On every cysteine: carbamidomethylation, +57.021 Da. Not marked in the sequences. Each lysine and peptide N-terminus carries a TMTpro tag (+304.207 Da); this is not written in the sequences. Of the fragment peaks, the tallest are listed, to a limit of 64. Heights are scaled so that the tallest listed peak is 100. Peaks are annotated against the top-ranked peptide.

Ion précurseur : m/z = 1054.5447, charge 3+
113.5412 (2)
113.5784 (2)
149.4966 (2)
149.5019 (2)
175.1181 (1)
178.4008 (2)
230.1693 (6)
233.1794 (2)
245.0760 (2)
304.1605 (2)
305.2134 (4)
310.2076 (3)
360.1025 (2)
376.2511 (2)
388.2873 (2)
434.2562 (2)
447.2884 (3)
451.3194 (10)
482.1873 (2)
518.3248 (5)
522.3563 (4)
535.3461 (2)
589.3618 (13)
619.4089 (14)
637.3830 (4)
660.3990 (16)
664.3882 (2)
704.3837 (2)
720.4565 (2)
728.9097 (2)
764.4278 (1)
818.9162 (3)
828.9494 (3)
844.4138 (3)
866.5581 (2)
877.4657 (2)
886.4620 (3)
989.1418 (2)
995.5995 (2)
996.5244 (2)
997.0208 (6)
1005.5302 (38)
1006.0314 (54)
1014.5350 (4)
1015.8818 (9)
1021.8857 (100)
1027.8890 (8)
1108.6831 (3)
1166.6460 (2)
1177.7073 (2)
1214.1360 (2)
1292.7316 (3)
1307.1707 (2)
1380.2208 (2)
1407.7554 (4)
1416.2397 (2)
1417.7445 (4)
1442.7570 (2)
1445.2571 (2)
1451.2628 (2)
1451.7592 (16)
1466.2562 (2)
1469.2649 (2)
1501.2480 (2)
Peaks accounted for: 245.0760 -> DE internal | 305.2134 -> intact tag | 360.1025 -> DDE internal | 434.2562 -> b1 | 451.3194 -> y1 | 535.3461 -> y4++ | 589.3618 -> b5-H3PO4++ | 637.3830 -> y3 | 664.3882 -> y6++ | 704.3837 -> b7-H3PO4++ | 728.9097 -> y7++ | 764.4278 -> y8++ | 828.9494 -> y9++ | 844.4138 -> b9-H2O++ | 866.5581 -> b2 | 877.4657 -> y10-H2O++ | 886.4620 -> y10++ | 995.5995 -> b3 | 1021.8857 -> precursor-H3PO4+++ | 1108.6831 -> b4 | 1177.7073 -> b5-H3PO4 | 1214.1360 -> b13-H3PO4++ | 1292.7316 -> b6-H3PO4 | 1307.1707 -> b15-H3PO4++ | 1407.7554 -> b7-H3PO4
Peptide call: EKEIS(+79.97)DDEAEEEKGEK - almost certain, 99%
Modifications: phosphorylation on S5 | Chemical formula: C107[13C]28H222N23[15N]8O51P | Calculated monoisotopic mass: 3160.6171 Da | Mass error: -1.5 ppm | Cleavages seen: 12 of 15 | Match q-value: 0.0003 | Organism: Homo sapiens | Neutral mass: 3160.612 Da | Residues whose order the peaks leave open: S5-D6, G14-E15

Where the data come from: This sample is of Homo sapiens origin. Experimental condition: extract: phosphopeptide enrichment (Fe-NTA). The digest was prepared with trypsin. Mass spectrometer: Orbitrap Fusion Lumos. Fragmentation method: HCD.